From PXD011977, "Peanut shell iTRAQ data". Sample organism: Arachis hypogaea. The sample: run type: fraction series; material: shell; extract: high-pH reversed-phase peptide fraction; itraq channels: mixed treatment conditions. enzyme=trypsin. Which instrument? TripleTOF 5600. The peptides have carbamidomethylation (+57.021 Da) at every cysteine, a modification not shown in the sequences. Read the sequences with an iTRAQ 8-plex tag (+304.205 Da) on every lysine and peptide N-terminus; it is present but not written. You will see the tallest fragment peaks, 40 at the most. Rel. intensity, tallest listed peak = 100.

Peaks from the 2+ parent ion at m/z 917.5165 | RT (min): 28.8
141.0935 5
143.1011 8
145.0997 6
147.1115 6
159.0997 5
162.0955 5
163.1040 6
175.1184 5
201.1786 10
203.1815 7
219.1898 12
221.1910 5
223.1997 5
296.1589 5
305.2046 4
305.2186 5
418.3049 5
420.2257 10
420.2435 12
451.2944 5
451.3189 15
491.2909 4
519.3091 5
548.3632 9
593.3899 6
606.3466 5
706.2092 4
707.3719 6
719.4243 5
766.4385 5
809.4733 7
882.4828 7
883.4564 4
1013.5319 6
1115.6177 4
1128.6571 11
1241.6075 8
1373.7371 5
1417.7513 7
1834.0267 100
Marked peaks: y1 at 451.3189, y3 at 593.3899, y7 at 1115.6177, b1 at 420.2435, b2 at 519.3091, b3 at 606.3466, b4 at 719.4243, b5 at 882.4828, b6 at 1013.5319, precursor at 1834.0267
Best match: DVSLYMIDAAK - 99%
Formula: C68[13C]14H136N18[15N]2O24S; Theoretical neutral mass: 1833.0167 Da; Mass error: +0.9 ppm; Explained intensity: 47%; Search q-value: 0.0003; Observed mass: 1833.018 Da; Stretches of unproven order: I7-D8